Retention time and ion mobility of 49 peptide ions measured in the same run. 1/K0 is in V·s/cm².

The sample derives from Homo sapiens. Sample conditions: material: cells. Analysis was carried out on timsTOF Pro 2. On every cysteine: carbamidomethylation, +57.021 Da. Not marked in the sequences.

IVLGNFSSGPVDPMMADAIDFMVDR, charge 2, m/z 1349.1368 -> 1/K0 1.367, RT 116.3 min
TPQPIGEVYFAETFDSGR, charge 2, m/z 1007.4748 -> 1/K0 1.141, RT 97.1 min
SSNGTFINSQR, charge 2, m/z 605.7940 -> 1/K0 0.885, RT 36.6 min
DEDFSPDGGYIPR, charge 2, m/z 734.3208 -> 1/K0 0.950, RT 74.1 min
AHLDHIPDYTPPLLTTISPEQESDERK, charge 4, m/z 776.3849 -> 1/K0 0.991, RT 86.5 min
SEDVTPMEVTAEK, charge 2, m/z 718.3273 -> 1/K0 0.961, RT 55.1 min
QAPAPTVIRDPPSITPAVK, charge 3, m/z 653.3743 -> 1/K0 0.907, RT 69.2 min
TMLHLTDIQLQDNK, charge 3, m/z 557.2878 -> 1/K0 0.802, RT 74.1 min
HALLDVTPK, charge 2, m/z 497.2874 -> 1/K0 0.867, RT 46.1 min
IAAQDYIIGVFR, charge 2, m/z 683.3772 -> 1/K0 0.961, RT 97.5 min
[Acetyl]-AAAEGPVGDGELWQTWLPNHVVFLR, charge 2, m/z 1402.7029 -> 1/K0 1.388, RT 113.9 min
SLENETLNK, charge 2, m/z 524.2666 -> 1/K0 0.832, RT 38.3 min
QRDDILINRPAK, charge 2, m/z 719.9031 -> 1/K0 0.972, RT 37.5 min
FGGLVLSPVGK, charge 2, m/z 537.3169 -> 1/K0 0.850, RT 77.4 min
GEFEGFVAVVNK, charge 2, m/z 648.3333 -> 1/K0 0.921, RT 82.2 min
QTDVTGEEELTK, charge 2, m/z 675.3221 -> 1/K0 0.915, RT 44.9 min
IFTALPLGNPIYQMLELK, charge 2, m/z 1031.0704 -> 1/K0 1.182, RT 115.4 min
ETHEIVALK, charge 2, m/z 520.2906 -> 1/K0 0.858, RT 39.3 min
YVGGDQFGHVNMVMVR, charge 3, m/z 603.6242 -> 1/K0 0.891, RT 75.9 min
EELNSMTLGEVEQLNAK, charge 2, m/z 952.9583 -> 1/K0 1.122, RT 87.1 min
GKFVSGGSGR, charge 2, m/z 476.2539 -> 1/K0 0.810, RT 40.5 min
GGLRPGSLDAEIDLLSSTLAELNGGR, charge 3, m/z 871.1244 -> 1/K0 1.019, RT 113.8 min
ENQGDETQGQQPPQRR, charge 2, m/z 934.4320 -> 1/K0 1.065, RT 11.6 min
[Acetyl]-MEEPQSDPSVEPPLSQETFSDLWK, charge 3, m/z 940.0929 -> 1/K0 0.971, RT 110.9 min
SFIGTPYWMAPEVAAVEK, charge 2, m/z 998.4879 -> 1/K0 1.152, RT 103.6 min
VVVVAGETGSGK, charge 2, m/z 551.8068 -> 1/K0 0.842, RT 36.6 min
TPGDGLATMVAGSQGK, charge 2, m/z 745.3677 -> 1/K0 0.977, RT 66.1 min
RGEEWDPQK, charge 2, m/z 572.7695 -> 1/K0 0.854, RT 17.2 min
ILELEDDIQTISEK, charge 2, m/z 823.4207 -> 1/K0 1.033, RT 90.9 min
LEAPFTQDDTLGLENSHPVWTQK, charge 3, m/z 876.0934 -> 1/K0 1.030, RT 92.4 min
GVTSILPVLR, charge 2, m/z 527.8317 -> 1/K0 0.844, RT 88.0 min
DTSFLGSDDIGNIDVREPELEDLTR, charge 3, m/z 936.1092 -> 1/K0 0.972, RT 102.1 min
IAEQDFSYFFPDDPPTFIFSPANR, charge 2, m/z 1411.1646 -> 1/K0 1.357, RT 113.2 min
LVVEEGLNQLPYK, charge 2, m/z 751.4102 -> 1/K0 1.004, RT 83.0 min
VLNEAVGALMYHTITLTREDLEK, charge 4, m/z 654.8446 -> 1/K0 0.897, RT 103.0 min
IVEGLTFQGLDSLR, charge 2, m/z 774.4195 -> 1/K0 1.017, RT 96.0 min
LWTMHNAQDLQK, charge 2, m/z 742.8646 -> 1/K0 1.006, RT 54.5 min
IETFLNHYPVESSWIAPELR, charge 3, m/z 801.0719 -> 1/K0 0.969, RT 100.6 min
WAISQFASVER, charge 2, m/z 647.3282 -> 1/K0 0.909, RT 84.8 min
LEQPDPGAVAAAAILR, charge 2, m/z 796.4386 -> 1/K0 1.039, RT 91.2 min
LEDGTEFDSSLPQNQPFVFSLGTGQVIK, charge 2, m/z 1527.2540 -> 1/K0 1.399, RT 106.9 min
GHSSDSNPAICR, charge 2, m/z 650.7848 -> 1/K0 0.897, RT 12.1 min
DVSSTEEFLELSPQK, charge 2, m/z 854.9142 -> 1/K0 1.046, RT 88.8 min
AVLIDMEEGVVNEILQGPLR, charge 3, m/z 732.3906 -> 1/K0 0.980, RT 117.0 min
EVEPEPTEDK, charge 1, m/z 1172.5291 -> 1/K0 1.523, RT 17.1 min
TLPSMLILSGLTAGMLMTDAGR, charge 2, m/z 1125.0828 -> 1/K0 1.272, RT 118.5 min
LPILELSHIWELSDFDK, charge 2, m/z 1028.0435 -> 1/K0 1.223, RT 110.8 min
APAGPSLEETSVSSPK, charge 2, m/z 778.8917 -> 1/K0 1.064, RT 53.1 min
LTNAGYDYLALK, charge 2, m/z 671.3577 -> 1/K0 0.964, RT 76.2 min